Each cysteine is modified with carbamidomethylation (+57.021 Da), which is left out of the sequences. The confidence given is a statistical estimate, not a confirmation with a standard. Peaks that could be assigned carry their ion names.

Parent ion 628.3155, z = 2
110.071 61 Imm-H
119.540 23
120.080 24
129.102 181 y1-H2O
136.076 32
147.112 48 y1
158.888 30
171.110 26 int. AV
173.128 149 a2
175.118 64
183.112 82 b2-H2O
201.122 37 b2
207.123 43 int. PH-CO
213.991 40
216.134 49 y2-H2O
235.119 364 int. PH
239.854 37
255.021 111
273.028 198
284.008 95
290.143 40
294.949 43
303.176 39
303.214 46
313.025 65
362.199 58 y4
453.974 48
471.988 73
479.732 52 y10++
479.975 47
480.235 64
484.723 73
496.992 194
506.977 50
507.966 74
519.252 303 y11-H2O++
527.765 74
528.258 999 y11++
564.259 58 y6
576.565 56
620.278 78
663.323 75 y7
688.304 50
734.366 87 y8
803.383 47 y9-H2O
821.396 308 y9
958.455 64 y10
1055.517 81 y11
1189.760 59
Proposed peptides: {"SLPHSAVSN[+0.9840]AGSK": "99%"}
Elemental formula: C52H86N16O20; Theoretical neutral mass: 1254.6204 Da; Explained intensity: 63%; Source protein: WD repeat-containing protein 20 (WDR20, Q8TBZ3); Taxon: Homo sapiens; Order not fixed by the main ion series: S1-L2, S8-N9, A10-S12

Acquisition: The specimen is from Homo sapiens. How were the ions fragmented? By HCD.